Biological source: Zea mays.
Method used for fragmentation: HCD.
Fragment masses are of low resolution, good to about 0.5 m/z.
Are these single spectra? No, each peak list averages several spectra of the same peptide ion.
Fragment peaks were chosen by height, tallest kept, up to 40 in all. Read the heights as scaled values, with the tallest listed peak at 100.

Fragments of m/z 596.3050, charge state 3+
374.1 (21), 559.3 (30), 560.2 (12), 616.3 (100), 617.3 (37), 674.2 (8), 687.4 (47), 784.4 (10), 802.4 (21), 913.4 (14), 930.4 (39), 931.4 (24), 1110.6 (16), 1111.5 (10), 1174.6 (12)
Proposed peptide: AIELADPM(ox)ENAGASLIR (very likely)
Formula: C75H127N21O27S
Calculated mass: 1785.8931 Da
Intensity explained: 81%
Stretches of unproven order: A1-D6, P7-M8, E9-N10, A13-R17
Ions assigned:
374.1 21 ?
559.3 30 y5
560.2 12 y5+i
616.3 100 y6
617.3 37 y6+i
674.2 8 ?
687.4 47 y7
784.4 10 y8-NH3
802.4 21 ?
913.4 14 y9-NH3
930.4 39 y9
931.4 24 y9+i
1110.6 16 ?
1111.5 10 ?
1174.6 12 y11